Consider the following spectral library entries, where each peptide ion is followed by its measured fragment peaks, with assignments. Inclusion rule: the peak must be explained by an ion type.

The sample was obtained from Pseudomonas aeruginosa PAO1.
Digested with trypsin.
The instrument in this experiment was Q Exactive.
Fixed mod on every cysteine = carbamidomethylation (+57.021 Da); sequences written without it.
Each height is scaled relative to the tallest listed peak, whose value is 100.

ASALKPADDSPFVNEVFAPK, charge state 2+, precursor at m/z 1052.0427
212.1026 (52) [b3-H2O]
226.1553 (6) [y2-H2O]
230.1135 (39) [b3]
242.1860 (17) [int(LK)]
244.1653 (34) [y2]
298.1751 (3) [y3-NH3]
315.2025 (48) [y3]
343.1583 (3) [int(VNE)]
343.1964 (31) [b4]
462.2722 (9) [y4]
471.2920 (3) [b5]
754.4062 (7) [b8]
771.8741 (6) [b15(2+)]
804.4296 (8) [y7]
869.4395 (3) [b9]
880.9420 (9) [y16(2+)]
881.4458 (12) [y16(2+) iso1]
956.4626 (3) [b10]
1043.5203 (5) [parent-NH3(2+)]
1147.6129 (7) [y10]
1200.5780 (3) [b12]
1234.6349 (12) [y11]
1299.6442 (3) [b13]
1349.6779 (6) [y12]
1350.6733 (8) [y12 iso1]
1517.7203 (4) [y14-H2O]
1632.7928 (100) [y15]
1760.8953 (6) [y16]
1761.8845 (8) [y16 iso1]
1859.8816 (6) [b18]
Match confidence: confident, 99%

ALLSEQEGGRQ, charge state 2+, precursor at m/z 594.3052
86.0969 (70) [imm(L/I)]
101.0713 (4) [imm(Q)]
147.0766 (8) [y1]
157.1337 (60) [a2]
185.1285 (76) [b2]
201.1233 (11) [int(LS)]
217.0815 (5) [int(SE)]
240.0970 (6) [int(EQ-H2O)]
258.1086 (3) [int(EQ)]
298.2122 (13) [b3]
345.1405 (4) [int(SEQ)]
360.2008 (6) [y3]
385.2460 (5) [b4]
417.2207 (34) [y4]
502.2430 (5) [y9(2+)]
528.2534 (4) [y5-H2O]
546.2636 (28) [y5]
657.2971 (8) [y6-NH3]
674.3227 (35) [y6]
785.3525 (5) [y7-H2O]
803.3646 (32) [y7]
872.3837 (7) [y8-H2O]
890.3967 (100) [y8]
1003.4814 (36) [y9]
Match confidence: confident, 99%

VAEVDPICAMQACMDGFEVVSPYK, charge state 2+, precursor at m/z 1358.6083
300.1537 (59) [b3]
371.1736 (16) [int(PIC)]
407.2288 (69) [y3]
415.1805 (17) [int(AEVD)]
442.2102 (29) [int(PICA)]
494.2610 (100) [y4]
514.2488 (17) [b5]
593.3293 (13) [y5]
701.3104 (13) [int(PICAMQ)]
724.3818 (10) [b7]
1025.5310 (41) [y9]
1431.6211 (44) [y12]
1432.6276 (47) [y12 iso1]
1502.6689 (48) [y13]
1503.6631 (80) [y13 iso1]
1630.7286 (17) [y14]
1761.7661 (24) [y15]
1832.7892 (13) [y16]
1992.8270 (17) [y17]
Match confidence: confident, 99%